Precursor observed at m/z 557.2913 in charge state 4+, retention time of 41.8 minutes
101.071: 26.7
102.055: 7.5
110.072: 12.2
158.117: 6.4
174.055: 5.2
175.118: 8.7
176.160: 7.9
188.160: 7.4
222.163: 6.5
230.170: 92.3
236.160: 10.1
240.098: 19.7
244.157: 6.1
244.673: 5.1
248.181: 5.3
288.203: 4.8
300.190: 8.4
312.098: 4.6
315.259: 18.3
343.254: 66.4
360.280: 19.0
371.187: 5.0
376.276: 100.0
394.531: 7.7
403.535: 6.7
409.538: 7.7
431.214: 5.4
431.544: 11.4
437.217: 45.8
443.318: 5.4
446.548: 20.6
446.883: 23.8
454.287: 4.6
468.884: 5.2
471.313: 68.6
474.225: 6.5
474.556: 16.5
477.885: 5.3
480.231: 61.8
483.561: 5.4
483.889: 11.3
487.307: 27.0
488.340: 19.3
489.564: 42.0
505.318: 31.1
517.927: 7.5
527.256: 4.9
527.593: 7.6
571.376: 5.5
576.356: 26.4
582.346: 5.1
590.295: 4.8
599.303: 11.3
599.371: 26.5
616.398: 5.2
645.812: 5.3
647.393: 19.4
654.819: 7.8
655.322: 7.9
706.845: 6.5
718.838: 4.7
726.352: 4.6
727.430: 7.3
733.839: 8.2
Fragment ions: {"y1": 376.28, "y2": 505.32, "y3": 576.36, "y4": 647.39, "y9²⁺": 599.30, "y11²⁺": 706.85, "b1": 343.25, "b2": 471.31, "b3": 599.37, "b4": 727.43, "y2-H2O": 487.31, "y2-H2O²⁺": 244.16, "y9-H2O²⁺": 590.30, "y10-NH3²⁺": 654.82, "b2-NH3": 454.29, "b3-NH3": 582.35, "a1": 315.26, "a2": 443.32, "a3": 571.38, "imm(Q)": 101.07, "imm(E)": 102.06, "tag ion": 230.17, "y10-NH3²⁺ isotope": 655.32}
Likeliest peptide: [+229.1629]-LQQQSSQAAQELAAEK[+229.1629] and a calcium ion in place of two protons (+37.947 Da), position not fixed by the fragments
Posterior probability: 0.90
Alternatives: none
Protein match: Early endosome antigen 1 (Eea1, Q8BL66) | Position in protein: 996-1011 | Precursor neutral mass: 2225.136 Da

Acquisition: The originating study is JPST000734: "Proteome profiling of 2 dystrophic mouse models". The analysed material came from Mus musculus. Sample details: strain: C57BL/6 background; material: tibialis anterior muscle; health: mixed: healthy and Duchenne muscular dystrophy models; multiplexed genotypes: wild type, mdx, mdx52 (3 mice each); fraction: IEF fraction 59. Proteins were cut into peptides with trypsin. Instrument and fragmentation method: Q Exactive, HCD.